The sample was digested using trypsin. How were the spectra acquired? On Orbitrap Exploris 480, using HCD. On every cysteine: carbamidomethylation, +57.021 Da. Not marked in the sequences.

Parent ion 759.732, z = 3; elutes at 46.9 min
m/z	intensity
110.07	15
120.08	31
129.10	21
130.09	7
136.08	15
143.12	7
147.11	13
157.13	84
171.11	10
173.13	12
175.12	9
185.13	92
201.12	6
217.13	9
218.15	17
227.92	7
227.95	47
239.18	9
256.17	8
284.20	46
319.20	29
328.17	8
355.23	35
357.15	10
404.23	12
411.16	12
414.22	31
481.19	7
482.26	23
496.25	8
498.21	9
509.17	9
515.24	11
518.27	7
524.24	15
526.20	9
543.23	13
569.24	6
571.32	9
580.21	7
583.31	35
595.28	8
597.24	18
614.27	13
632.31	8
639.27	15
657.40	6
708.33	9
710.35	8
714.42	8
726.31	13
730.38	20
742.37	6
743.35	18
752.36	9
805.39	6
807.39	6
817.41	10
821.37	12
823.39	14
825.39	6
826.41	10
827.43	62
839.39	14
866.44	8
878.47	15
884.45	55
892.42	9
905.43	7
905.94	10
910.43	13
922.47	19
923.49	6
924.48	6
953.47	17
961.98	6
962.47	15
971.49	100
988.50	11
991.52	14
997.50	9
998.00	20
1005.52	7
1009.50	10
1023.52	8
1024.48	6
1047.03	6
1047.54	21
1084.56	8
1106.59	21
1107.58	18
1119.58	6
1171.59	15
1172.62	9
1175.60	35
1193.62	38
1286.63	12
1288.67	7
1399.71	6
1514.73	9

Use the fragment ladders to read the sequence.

The uncharged mass of the precursor at m/z 759.732 (3+) is 2276.174 Da.

y series, read from the C-terminus, beginning at water plus a proton (19.018):
y1 147.11: +128.09 = K
y2 218.15: +71.04 = A
y3 319.20: +101.05 = T
y4 482.26: +163.06 = Y
y5 583.31: +101.05 = T
y6 730.38: +147.07 = F
y7 827.43: +97.05 = P
y8 884.45: +57.02 = G
y9 971.49: +87.04 = S
y10 1084.56: +113.07 = L/I
y11 1171.59: +87.03 = S
y12 1286.63: +115.04 = D
y13 1399.71: +113.08 = L/I
y14 1514.73: +115.02 = D
From the end of the y ladder to the whole peptide (MH+): 762.45 = a gap that this step does not resolve

b ladder from the N-terminus, baseline proton = 1.007:
b2 185.13: +184.12 = possibly A + L/I (order not shown)
b3 284.20: +99.07 = V
b4 355.23: +71.03 = A
b(n) 878.47: +523.24 = a gap that this step does not resolve
b(n) 1106.59: +228.12 = possibly D + L/I, or E + V (order not shown)
b(n) 1193.62: +87.03 = S

The complement of y 1514.73 lies 408.23 from b 355.23: a gap that this step does not resolve

What the steps support is <184.12>VA<408.23>DLDSLSGPFTYTAK; they leave the rest open. Any L could be I.

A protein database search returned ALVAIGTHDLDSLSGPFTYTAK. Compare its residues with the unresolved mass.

AL weighs 184.121, for the gap of 184.12.
IGTH weighs 408.212, for the gap of 408.23.
The peptide's calculated mass is 2276.169 Da.

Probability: 0.99
Labelled peaks: 971.49 is y9, 185.13 is b2, 157.13 is a2, 827.43 is y7, 884.45 is y8, 284.20 is b3, 1193.62 is b12, 355.23 is b4, 1175.60 is b12-H2O, 583.31 is y5, 120.08 is Imm-F, 414.22 is y7^2, 319.20 is y3, 482.26 is y4, 1106.59 is b11, 129.10 is y1-H2O, 730.38 is y6, 998.00 is y19^2 isotope, 953.47 is y9-H2O, 218.15 is y2, 110.07 is Imm-H, 878.47 is b9, 1171.59 is y11, 136.08 is Imm-Y, 147.11 is y1, 411.16 is internal-GTHD, 1286.63 is y12, 988.50 is y19-H2O^2, 817.41 is y15-H2O^2, 905.94 is y17^2 isotope, 171.11 is internal-VA, 826.41 is y15^2, 1514.73 is y14, 997.50 is y19^2, 1084.56 is y10, 866.44 is y8-H2O, 905.43 is y17^2, 143.12 is internal-VA-CO, 1288.67 is b13-H2O, 130.09 is y1-NH3, 201.12 is y2-NH3, 961.98 is y18^2, 1047.03 is y20^2, 1399.71 is y13